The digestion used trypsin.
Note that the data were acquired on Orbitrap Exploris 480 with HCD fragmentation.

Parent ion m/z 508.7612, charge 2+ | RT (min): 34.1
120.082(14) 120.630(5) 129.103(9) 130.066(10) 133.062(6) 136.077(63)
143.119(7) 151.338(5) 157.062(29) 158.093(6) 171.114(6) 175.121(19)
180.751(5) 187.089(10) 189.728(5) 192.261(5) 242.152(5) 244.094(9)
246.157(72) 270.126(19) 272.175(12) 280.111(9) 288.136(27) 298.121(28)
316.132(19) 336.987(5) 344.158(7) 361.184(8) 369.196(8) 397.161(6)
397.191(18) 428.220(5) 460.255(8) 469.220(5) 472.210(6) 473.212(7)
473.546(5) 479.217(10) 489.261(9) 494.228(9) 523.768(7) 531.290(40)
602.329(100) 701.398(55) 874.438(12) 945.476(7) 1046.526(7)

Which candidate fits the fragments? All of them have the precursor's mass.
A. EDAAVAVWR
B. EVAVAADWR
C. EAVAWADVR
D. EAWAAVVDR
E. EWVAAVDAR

Option: E; peptide: EWVAAVDAR. Counting the matched b and y ions gives 2 for A, 1 for B, 2 for C, 1 for D and 8 for E.

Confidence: firm
Peak labels: 143.119 VA-CO internal, 158.093 y1-NH3, 171.114 VA internal, 175.121 y1, 242.152 VAA internal, 246.157 y2, 288.136 a2, 298.121 b2-H2O, 316.132 b2, 344.158 y3-NH3, 361.184 y3, 397.191 b3-H2O, 460.255 y4, 531.290 y5, 602.329 y6, 701.398 y7